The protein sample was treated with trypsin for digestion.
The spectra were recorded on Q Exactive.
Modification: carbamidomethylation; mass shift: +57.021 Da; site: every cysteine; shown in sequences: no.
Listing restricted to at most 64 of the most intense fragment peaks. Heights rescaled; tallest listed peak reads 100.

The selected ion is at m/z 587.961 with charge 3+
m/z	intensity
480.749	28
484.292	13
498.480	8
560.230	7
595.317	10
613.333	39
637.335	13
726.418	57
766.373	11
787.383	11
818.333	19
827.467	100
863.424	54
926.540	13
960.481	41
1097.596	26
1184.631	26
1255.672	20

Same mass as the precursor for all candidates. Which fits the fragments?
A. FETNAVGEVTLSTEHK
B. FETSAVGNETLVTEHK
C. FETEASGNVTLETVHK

It is C, FETEASGNVTLETVHK. Looking at matched b and y ions, we get 0 for A, 3 for B and 8 for C.

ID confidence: almost certain
Labelled peaks:
  484.292 y4
  613.333 y5
  726.418 y6
  827.467 y7
  926.540 y8
  1097.596 y10
  1184.631 y11
  1255.672 y12
  595.317 y5-H2O
  818.333 b8-H2O